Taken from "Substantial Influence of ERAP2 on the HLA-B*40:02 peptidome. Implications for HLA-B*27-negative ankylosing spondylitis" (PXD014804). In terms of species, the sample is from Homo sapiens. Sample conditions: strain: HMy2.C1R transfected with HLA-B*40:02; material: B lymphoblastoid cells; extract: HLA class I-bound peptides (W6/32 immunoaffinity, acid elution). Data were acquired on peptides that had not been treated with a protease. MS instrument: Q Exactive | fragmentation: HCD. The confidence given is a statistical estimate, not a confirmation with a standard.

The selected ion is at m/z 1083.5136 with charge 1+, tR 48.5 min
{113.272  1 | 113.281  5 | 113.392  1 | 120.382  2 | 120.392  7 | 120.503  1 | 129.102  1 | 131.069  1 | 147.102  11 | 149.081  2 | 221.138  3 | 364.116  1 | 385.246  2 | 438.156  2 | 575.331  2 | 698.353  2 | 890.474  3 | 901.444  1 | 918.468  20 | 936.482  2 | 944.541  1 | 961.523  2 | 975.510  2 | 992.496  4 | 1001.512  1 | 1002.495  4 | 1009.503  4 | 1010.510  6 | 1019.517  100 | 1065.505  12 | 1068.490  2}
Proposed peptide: REFAVVTDM[Oxidation] [0.60]
Observed mass: 1082.506 Da
Marked peaks: {"b8": 918.468, "y3-H2O": 364.116, "b8-NH3": 901.444, "a8": 890.474, "prec-CH4SO": 1019.517, "prec-H2O": 1065.505}